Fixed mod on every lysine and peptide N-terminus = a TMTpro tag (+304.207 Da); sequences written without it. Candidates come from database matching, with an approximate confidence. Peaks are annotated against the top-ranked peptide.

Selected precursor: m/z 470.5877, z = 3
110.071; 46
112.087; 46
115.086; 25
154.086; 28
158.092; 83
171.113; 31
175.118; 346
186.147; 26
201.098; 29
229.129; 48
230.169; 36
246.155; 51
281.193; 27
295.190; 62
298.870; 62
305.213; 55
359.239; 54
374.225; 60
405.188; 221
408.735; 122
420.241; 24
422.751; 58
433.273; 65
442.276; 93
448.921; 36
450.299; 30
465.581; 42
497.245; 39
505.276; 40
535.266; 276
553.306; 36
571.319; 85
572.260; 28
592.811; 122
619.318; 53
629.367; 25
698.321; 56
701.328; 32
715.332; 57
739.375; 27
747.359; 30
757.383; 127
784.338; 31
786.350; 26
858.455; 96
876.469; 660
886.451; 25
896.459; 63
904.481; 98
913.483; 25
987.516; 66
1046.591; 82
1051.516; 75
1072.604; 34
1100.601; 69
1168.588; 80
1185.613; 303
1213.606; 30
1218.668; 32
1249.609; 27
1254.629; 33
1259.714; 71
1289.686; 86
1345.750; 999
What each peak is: 175.118: y1; 757.383: y7-CH4SO; 904.481: b5; 442.276: y4-CH4SO; 571.319: y5-CH4SO; 158.092: y1-NH3; 1051.516: b6; 1100.601: b7-CH4SO; 987.516: b6-CH4SO; 433.273: b1; 295.190: b2²⁺; 305.213: tag ion; 359.239: y3; 246.155: y2; 229.129: y2-NH3; 112.087: imm(R-NH3); 629.367: b3-NH3; 913.483: y8-CH4SO
Possible sequences:
1) QRGEEM[Oxidation]IAR | confident
Monoisotopic mass: 1408.7417 Da
Mass error: -0.3 ppm
Intensity explained: 25%
Cleavages seen: 6 of 8
Source protein: Dystonin (Dst, Q91ZU6)
Position in protein: 5929-5937
Residues the ladder does not order: G3-E5

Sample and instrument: Material from Mus musculus was analysed. Sample conditions: strain: C57BL/6J; genotype: wild type; mixed in run: ages 6, 15, 24 and 30 months. The protease here was trypsin. Data were collected on Orbitrap Fusion Lumos.